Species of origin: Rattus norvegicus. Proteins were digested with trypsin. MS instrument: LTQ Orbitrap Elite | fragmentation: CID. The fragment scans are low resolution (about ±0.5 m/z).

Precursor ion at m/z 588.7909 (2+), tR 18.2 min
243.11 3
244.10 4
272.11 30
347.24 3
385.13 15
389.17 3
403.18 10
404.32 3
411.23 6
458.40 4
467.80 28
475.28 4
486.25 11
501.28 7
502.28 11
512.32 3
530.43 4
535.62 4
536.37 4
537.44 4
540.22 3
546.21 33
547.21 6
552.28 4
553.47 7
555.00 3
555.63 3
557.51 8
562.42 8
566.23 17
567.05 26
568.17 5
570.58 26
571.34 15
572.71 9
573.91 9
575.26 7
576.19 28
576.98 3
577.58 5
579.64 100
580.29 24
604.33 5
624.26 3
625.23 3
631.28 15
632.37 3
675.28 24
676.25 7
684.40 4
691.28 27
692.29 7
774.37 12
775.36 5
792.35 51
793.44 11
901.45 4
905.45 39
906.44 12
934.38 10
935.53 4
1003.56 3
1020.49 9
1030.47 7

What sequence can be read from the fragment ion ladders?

Precursor: m/z 588.7909; charge: 2+; neutral mass: 1175.567 Da.

y-ion ladder, read starting at the C-terminus, from H2O plus a proton (19.018):
y? 347.24: +328.22 = a gap, not read here
y? 475.28: +128.04 = K/Q
y? 604.33: +129.05 = E
y? 691.28: +86.95 = S
y? 792.35: +101.07 = T
y? 905.45: +113.10 = L/I
y? 1020.49: +115.04 = D
Between the last y ion and the whole peptide (MH+): 156.08 = V with the terminal +57.02

b ladder, read from the N-terminal end, beginning with a proton (1.007):
b2 272.11: +271.10 = a mass that would fit D + R
b3 385.13: +113.02 = L/I
b4 486.25: +101.12 = T
b? 901.45: +415.20 = a gap, not read here
b? 1030.47: +129.02 = E
MH+ minus water minus the last b ion: 128.09 = K/Q

From b 901.45, y 347.24 and the neutral mass: 71.11 = A

Matched to [Carbamidomethyl]-VDLTSEQAEK, 1175.567 Da calc. Caveat: nothing in these steps tells L from I or K from Q.

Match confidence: 0.85
What each peak is:
ion	m/z
y3	347.24
y4	475.28
y5	604.33
y6	691.28
y7	792.35
y8	905.45
y9	1020.49
b2	272.11
b3	385.13
b4	486.25
b8	901.45
b9	1030.47
y7-H2O	774.37
b6-H2O	684.40
a2	244.10
precursor-H2O++	579.64
y6 isotope	692.29
y7 isotope	793.44
y8 isotope	906.44